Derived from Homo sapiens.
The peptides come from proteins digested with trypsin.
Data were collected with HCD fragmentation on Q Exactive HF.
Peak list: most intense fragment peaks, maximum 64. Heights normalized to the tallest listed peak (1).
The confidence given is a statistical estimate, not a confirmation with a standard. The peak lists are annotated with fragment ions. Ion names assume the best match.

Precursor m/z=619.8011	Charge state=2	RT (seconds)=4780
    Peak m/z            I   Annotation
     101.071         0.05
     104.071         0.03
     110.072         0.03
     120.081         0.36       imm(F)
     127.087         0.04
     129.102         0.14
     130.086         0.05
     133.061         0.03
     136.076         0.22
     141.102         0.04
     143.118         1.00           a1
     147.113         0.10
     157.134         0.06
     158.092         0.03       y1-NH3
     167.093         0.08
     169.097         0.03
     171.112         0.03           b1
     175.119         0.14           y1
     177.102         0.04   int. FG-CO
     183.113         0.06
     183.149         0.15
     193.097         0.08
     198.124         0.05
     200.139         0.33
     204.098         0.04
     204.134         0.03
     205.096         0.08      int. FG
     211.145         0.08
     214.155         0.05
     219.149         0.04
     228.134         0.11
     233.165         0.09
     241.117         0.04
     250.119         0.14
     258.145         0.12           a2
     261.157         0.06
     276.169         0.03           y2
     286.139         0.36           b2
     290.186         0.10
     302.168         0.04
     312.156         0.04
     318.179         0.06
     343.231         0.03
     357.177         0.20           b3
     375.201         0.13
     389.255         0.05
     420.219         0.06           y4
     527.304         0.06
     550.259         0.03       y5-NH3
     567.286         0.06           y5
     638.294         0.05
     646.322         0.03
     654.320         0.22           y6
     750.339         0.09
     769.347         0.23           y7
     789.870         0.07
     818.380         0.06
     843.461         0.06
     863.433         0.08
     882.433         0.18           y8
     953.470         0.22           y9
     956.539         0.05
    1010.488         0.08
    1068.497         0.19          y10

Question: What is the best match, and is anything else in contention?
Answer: (+57.02)-LDALDSFGSTR - very likely

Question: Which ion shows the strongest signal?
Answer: The peak at m/z 143.118 comes from a1, that is, the first residue (L), charge 1+, minus CO.

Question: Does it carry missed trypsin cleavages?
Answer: No, none.